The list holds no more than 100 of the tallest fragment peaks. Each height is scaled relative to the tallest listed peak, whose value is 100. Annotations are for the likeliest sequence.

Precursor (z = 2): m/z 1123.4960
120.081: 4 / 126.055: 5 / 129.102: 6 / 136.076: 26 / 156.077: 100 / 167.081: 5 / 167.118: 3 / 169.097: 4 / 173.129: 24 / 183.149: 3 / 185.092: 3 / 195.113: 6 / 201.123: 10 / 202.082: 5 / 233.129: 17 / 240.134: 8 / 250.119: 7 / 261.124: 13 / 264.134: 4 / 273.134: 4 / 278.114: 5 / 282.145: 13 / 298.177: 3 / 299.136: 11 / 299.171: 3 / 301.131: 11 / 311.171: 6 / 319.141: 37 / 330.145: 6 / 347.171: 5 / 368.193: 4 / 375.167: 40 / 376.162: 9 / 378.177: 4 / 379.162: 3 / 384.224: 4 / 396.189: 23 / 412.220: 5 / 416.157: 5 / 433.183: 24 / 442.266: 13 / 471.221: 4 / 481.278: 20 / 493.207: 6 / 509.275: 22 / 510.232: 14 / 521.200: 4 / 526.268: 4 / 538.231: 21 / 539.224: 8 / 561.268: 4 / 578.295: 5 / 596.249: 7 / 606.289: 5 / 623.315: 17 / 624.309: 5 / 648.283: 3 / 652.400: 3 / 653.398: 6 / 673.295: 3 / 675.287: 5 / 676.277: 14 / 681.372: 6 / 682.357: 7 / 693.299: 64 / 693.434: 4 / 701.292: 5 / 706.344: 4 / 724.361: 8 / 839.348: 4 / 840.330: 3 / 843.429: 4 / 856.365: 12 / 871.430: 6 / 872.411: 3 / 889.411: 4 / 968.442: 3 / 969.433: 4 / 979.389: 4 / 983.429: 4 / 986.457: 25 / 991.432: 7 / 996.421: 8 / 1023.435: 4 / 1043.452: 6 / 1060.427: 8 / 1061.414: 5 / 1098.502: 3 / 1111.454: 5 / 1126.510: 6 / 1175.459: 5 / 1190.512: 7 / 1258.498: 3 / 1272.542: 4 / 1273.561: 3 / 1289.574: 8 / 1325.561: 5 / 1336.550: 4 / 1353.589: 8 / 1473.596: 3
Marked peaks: 156.08 (y1 +H), 319.14 (y2 +Y), 433.18 (y3 +N), 596.25 (y4 +Y), 693.30 (y5 +P), 856.37 (y6 +Y), 1060.43 (y8 +GM[+15.9949]), 1175.46 (y9 +D), 1023.44 (y17++), 201.12 (b2 +SL), 298.18 (b3 +P), 301.13 (y2-H2O), 416.16 (y3-NH3), 676.28 (y5-NH3), 996.42 (y8-CH4SO), 1111.45 (y9-CH4SO), 578.30 (b6-H2O), 173.13 (a2), 264.13 (int. PPS-H2O), 282.15 (int. PPS), 299.14 (int. PSN), 375.17 (int. PYN), 396.19 (int. PPSN), 412.22 (int. PSNL), 509.28 (int. PPSNL), 538.23 (int. YPYN), 623.32 (int. PPSNLN), 120.08 (imm(F)), 136.08 (imm(Y))
Assignment: SLPPSNLNTFDGM[+15.9949]YPYNYH
Confidence: 0.98
Formula: C102H140N24O32S; Monoisotopic mass: 2244.9786 Da; Precursor mass error: -0.5 ppm; Intensity explained: 56%; Bond coverage: 10 of 18; Order not fixed by the main ion series: S1-L2, P4-F10, G12-M13

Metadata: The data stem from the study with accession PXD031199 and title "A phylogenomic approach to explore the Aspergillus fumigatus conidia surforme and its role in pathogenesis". Conditions of this sample: material: conidial surface peptides (trypsin shaving); medium: potato dextrose agar. The proteins had been digested by trypsin. MS used: Q Exactive HF.